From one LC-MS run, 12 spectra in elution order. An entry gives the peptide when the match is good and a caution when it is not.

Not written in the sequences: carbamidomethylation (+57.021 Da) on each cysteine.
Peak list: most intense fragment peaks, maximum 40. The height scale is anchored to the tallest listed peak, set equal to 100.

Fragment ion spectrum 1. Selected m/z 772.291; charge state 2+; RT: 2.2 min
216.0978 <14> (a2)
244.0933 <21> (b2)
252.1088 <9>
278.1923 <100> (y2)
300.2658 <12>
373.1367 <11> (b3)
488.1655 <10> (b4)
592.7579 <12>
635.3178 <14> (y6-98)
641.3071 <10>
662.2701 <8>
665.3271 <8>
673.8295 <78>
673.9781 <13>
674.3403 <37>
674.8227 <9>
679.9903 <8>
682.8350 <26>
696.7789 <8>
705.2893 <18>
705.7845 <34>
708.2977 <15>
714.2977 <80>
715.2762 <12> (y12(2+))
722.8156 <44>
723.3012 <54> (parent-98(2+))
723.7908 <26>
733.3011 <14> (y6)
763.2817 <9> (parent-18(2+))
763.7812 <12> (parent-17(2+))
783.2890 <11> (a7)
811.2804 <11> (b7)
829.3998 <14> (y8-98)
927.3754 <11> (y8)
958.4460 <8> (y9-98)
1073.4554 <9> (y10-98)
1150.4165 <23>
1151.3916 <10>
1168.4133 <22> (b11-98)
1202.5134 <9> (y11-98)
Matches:
  NEEDEGHSNSS[Phospho]PR[Label:13C(6)] (very likely, 95%)
Calculated mass: 1542.5679 Da; Matched intensity: 43%; Protein's organism: Homo sapiens

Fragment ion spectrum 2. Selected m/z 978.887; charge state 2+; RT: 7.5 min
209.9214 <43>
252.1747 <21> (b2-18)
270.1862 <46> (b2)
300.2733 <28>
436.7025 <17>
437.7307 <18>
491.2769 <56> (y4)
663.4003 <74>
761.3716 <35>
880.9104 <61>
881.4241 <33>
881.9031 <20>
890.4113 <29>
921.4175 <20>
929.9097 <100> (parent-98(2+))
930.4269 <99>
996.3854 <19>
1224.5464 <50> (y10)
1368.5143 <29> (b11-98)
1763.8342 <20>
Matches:
  HK[Label:2H(4)]S[Phospho]ES[Phospho]PCESPYPNEK[Label:2H(4)] (toss-up, 55%)

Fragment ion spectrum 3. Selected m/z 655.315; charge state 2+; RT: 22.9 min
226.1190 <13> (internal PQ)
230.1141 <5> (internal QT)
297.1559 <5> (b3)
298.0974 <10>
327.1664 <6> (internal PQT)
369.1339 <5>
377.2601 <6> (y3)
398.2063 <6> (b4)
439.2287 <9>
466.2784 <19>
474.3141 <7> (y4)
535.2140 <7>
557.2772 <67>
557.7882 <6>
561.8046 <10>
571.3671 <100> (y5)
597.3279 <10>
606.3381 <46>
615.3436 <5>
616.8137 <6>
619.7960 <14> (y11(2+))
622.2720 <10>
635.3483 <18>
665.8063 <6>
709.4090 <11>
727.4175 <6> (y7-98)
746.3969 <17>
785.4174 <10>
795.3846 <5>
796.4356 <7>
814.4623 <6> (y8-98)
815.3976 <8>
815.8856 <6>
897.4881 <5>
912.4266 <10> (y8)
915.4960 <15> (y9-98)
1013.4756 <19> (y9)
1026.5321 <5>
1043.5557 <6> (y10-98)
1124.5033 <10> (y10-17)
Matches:
  APQTSSS[Phospho]PPPVR[Label:13C(6)] (likely, 65%)
  APQTSS[Phospho]SPPPVR[Label:13C(6)] (long shot, 25%)
  APQTS[Phospho]SSPPPVR[Label:13C(6)] (long shot, 5%)
Protein's organism: Homo sapiens

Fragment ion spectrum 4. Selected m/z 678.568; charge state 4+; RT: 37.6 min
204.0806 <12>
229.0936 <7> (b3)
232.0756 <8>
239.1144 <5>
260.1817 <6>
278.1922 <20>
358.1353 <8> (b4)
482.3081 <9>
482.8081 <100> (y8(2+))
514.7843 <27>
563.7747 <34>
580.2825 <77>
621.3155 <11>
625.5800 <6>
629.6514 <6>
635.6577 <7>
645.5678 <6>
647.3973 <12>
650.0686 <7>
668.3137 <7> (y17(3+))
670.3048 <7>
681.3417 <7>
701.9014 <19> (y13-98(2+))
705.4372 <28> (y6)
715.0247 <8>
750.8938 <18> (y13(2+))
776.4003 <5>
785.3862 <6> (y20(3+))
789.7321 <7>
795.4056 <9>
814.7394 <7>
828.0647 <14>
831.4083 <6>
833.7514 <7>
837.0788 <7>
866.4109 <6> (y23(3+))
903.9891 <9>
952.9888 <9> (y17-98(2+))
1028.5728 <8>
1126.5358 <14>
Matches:
  NGGELTHPTHS[Phospho]PGQSS[Phospho]PR[Label:13C(6)]PVISQR[Label:13C(6)] (likely, 70%)
  NGGELTHPT[Phospho]HSPGQSS[Phospho]PR[Label:13C(6)]PVISQR[Label:13C(6)] (long shot, 10%)

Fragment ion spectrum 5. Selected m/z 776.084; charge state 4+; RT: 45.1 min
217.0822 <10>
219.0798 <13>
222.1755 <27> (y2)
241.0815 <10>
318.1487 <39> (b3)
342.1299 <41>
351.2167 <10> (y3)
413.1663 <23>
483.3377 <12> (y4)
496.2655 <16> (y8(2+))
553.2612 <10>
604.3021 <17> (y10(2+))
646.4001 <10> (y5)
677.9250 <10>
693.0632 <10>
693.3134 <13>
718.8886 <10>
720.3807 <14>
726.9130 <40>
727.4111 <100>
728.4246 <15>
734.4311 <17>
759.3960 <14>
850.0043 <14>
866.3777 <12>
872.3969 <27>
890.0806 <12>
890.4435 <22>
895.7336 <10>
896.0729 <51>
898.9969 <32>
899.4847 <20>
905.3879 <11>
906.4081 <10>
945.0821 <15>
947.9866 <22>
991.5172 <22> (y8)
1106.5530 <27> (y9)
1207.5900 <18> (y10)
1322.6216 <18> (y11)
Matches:
  GLM[Oxidation]AGGR[Label:13C(6)]PEGQYS[Phospho]EDEDTDTDEYK[Label:2H(4)]EAK[Label:2H(4)] (likely, 75%)
  GLM[Oxidation]AGGR[Label:13C(6)]PEGQY[Phospho]SEDEDTDTDEYK[Label:2H(4)]EAK[Label:2H(4)] (long shot, 10%)
Protein's organism: Homo sapiens

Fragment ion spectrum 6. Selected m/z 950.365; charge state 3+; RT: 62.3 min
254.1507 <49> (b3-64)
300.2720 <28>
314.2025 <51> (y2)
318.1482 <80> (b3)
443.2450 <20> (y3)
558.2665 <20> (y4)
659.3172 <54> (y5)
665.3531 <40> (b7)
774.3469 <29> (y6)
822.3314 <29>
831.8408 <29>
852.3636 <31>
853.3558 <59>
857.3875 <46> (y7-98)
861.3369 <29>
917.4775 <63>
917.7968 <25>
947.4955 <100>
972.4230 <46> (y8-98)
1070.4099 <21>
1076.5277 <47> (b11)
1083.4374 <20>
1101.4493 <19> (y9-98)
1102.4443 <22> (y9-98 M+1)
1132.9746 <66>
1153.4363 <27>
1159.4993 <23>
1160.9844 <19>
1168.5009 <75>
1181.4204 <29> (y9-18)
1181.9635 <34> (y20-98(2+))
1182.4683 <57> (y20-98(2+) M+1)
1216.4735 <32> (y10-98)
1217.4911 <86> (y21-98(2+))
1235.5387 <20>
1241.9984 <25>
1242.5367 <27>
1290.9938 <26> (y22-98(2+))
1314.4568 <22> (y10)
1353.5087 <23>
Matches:
  GLM[Oxidation]AGGR[Label:13C(6)]PEGQYS[Phospho]EDEDT[Phospho]DTDEYK[Label:2H(4)] (very likely, 95%)
Calculated mass: 2848.0705 Da; Matched intensity: 52%; Protein's organism: Homo sapiens

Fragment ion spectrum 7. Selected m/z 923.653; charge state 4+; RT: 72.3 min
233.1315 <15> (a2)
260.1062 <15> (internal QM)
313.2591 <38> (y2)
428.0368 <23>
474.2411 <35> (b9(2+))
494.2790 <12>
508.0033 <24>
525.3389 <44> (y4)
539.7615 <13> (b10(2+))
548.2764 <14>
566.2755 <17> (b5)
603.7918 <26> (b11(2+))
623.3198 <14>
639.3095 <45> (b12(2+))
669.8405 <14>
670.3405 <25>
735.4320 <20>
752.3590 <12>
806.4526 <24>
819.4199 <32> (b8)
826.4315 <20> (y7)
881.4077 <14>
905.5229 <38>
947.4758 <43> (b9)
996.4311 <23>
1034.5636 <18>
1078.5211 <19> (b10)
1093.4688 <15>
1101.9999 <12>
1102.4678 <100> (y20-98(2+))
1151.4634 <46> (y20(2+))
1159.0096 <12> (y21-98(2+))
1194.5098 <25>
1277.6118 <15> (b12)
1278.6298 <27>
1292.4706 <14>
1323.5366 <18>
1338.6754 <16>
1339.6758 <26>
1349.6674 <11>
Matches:
  M[Oxidation]LPHAPGVQMQAIPEDAVHEDS[Phospho]GDEDGEDPDK[Label:2H(4)]R[Label:13C(6)] (very likely, 90%)
Calculated mass: 3690.5849 Da; Matched intensity: 55%; Protein's organism: Homo sapiens

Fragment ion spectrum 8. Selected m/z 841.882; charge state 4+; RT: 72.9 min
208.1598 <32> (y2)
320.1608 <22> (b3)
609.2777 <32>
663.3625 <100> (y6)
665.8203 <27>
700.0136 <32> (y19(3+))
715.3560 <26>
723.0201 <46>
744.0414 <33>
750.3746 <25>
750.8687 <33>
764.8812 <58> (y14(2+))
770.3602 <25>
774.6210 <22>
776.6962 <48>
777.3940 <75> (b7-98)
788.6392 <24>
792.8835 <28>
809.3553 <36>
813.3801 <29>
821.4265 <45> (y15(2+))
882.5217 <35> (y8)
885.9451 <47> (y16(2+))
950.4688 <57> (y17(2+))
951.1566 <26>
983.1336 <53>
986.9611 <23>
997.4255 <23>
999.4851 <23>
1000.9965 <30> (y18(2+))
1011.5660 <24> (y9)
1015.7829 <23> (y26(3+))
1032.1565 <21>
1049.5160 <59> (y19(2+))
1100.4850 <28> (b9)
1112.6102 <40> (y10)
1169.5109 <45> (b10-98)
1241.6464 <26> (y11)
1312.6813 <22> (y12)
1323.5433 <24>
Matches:
  TAFPR[Label:13C(6)]S[Phospho]EPQS[Phospho]PTEELSEAETESK[Label:2H(4)]PQTEGK[Label:2H(4)] (very likely, 95%)
Calculated mass: 3363.4980 Da; Matched intensity: 56%; Protein's organism: Homo sapiens

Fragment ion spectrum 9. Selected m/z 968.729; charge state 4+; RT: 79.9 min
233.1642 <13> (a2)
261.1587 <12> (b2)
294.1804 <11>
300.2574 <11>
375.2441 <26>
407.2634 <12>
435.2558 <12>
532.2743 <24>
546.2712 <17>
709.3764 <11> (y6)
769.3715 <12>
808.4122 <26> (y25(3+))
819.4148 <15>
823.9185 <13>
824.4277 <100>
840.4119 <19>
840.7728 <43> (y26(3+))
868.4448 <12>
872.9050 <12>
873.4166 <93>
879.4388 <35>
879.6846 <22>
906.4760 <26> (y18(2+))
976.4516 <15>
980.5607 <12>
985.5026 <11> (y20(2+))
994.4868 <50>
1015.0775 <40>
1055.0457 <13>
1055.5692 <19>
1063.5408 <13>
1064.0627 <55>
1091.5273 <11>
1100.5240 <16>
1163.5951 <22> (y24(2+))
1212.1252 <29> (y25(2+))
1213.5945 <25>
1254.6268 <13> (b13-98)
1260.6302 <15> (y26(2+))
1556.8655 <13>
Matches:
  IFPPETSAS[Phospho]VAATPPPSTASAPAAVNSSASADK[Label:2H(4)]PLSNM[Oxidation]K[Label:2H(4)] (long shot, 20%)
  IFPPETS[Phospho]ASVAATPPPSTASAPAAVNSSASADK[Label:2H(4)]PLSNM[Oxidation]K[Label:2H(4)] (long shot, 20%)
  IFPPETSASVAAT[Phospho]PPPSTASAPAAVNSSASADK[Label:2H(4)]PLSNM[Oxidation]K[Label:2H(4)] (long shot, 10%)
  IFPPET[Phospho]SASVAATPPPSTASAPAAVNSSASADK[Label:2H(4)]PLSNM[Oxidation]K[Label:2H(4)] (long shot, 10%)

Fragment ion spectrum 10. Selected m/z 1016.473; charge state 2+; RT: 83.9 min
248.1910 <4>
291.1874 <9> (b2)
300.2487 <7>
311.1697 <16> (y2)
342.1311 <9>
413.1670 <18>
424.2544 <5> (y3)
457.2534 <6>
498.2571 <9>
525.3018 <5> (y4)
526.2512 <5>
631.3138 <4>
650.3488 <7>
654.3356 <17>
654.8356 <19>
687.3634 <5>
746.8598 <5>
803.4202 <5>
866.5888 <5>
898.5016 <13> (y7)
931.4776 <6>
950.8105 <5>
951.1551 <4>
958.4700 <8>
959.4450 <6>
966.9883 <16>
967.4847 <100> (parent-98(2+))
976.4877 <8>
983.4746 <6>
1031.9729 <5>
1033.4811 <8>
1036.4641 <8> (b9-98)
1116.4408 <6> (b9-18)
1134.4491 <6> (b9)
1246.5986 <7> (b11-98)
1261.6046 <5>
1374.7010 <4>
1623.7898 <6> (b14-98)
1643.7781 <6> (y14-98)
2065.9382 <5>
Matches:
  R[Label:13C(6)]QPS[Phospho]MSETMPLYTLCK[Label:2H(4)] (toss-up, 45%)
  R[Label:13C(6)]QPSMS[Phospho]ETMPLYTLCK[Label:2H(4)] (toss-up, 40%)
Protein's organism: Homo sapiens

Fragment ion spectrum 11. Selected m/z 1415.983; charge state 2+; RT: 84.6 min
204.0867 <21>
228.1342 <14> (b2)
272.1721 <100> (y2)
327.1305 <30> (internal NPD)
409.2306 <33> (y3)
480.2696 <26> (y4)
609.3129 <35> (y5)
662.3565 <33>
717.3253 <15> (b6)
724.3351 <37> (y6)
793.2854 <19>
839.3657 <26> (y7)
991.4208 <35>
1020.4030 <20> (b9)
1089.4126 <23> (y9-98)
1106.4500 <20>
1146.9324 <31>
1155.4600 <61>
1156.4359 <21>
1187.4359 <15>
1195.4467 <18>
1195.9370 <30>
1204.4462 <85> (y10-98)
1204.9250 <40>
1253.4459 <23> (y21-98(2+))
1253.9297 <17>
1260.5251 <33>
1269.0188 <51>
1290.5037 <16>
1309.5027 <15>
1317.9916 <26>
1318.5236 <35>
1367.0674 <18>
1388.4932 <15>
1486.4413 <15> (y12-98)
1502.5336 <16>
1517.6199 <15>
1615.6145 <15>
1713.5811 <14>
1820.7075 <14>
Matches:
  INPDNYGMDLNS[Phospho]DDS[Phospho]T[Phospho]DDEAHPR (very likely, 95%)
Calculated mass: 2829.9504 Da; Matched intensity: 43%; Protein's organism: Homo sapiens

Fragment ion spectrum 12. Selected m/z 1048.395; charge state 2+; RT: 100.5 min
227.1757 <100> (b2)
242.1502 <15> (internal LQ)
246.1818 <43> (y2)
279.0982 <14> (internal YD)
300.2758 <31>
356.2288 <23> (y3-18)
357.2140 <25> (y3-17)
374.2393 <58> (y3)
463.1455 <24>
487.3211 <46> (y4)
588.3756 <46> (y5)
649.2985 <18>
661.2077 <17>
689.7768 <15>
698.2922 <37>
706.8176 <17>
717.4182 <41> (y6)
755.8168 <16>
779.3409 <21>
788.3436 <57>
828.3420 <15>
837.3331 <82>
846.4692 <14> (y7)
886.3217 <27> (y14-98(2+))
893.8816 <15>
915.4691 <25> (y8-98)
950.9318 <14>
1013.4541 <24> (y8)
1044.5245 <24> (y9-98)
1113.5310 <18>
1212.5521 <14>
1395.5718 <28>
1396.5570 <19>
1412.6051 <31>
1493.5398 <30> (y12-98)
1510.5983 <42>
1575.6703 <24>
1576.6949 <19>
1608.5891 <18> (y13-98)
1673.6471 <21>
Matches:
  IIYDS[Phospho]DS[Phospho]ES[Phospho]EETLQVK (very likely, 95%)
Calculated mass: 2094.7725 Da; Matched intensity: 49%; Protein's organism: Homo sapiens

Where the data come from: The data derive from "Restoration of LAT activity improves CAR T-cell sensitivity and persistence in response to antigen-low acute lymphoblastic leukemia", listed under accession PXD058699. Sample species: Homo sapiens. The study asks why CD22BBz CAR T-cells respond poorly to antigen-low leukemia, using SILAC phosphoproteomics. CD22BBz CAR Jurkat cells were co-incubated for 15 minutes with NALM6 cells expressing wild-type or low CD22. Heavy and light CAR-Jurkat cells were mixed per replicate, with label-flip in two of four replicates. The sample: strain: Jurkat (CD22BBz CAR clone) co-incubated with NALM6; material: cells; time: 15 min co-incubation; extract: phosphopeptides (TiO2 and Fe-NTA enrichment); fraction: high pH fraction 5. Enzymatic digestion was performed using trypsin. How were the spectra acquired? On Q Exactive HF-X, using HCD.